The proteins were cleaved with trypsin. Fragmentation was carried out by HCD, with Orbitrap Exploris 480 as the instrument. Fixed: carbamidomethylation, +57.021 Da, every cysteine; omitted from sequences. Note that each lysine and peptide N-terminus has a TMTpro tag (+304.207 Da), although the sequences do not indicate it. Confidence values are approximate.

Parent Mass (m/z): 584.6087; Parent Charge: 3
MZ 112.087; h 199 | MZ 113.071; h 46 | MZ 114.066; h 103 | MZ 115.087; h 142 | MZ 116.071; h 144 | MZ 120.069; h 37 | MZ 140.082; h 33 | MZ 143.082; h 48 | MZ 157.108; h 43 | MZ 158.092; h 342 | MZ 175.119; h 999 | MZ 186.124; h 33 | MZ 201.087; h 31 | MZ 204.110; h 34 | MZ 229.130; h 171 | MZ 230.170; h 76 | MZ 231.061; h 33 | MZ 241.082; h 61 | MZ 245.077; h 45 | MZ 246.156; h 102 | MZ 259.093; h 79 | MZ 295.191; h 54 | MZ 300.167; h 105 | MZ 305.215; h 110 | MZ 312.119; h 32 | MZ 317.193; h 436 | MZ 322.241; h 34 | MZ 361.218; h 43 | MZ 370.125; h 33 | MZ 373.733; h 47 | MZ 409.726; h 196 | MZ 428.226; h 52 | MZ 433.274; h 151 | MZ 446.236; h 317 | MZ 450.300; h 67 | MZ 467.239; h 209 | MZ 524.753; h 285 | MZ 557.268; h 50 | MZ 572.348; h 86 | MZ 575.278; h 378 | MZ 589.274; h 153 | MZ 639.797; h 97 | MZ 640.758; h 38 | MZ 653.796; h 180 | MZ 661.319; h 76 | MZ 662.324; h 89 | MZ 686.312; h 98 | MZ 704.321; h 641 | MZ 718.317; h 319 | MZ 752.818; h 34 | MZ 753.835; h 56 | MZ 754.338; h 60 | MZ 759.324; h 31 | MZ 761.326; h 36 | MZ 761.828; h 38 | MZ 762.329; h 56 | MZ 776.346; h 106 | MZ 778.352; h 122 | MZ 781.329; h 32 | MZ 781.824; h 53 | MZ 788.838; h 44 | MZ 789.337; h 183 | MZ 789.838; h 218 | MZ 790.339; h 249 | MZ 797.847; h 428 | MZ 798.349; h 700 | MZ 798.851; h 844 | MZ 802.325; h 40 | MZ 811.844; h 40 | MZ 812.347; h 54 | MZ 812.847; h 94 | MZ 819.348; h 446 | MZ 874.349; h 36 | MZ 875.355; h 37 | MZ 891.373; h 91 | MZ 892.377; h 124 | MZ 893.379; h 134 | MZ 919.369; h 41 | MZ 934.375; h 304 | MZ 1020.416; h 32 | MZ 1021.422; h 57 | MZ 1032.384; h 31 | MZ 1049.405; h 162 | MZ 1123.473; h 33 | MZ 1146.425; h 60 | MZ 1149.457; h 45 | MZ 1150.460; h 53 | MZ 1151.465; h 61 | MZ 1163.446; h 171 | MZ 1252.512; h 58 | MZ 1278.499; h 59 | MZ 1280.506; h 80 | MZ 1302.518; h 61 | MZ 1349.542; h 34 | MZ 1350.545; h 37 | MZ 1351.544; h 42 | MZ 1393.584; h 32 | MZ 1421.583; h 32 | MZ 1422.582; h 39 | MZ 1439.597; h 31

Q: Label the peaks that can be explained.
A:
| m/z | ion |
|---|---|
| 175.119 | y1 |
| 246.156 | y2 |
| 317.193 | y3 |
| 446.236 | y4 |
| 575.278 | y5 |
| 704.321 | y6 |
| 819.348 | y7 |
| 934.375 | y8 |
| 1049.405 | y9 |
| 1163.446 | y10 |
| 433.274 | b1 |
| 295.191 | b2^2+ |
| 409.726 | b4^2+ |
| 467.239 | b5^2+ |
| 524.753 | b6^2+ |
| 589.274 | b7^2+ |
| 653.796 | b8^2+ |
| 718.317 | b9^2+ |
| 753.835 | b10^2+ |
| 157.108 | y1-H2O |
| 158.092 | y1-NH3 |
| 229.130 | y2-NH3 |
| 300.167 | y3-NH3 |
| 428.226 | y4-H2O |
| 557.268 | y5-H2O |
| 686.312 | y6-H2O |
| 802.325 | y7-NH3 |
| 1032.384 | y9-NH3 |
| 1146.425 | y10-NH3 |
| 1302.518 | y11-NH3 |
| 572.348 | b2-NH3 |
| 115.087 | int AA-CO |
| 143.082 | int AA |
| 201.087 | int EA |
| 231.061 | int DD |
| 241.082 | int EE-H2O |
| 245.077 | int DE |
| 259.093 | int EE |
| 112.087 | Imm-R-NH3 |
| 305.215 | intact tag |
| 754.338 | b10^2+ 13C |

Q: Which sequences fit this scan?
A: {"QRNDDDEEEAAR": "99%"}

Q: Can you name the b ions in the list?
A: b1, b2, b4, b5, b6, b7, b8, b9 and b10.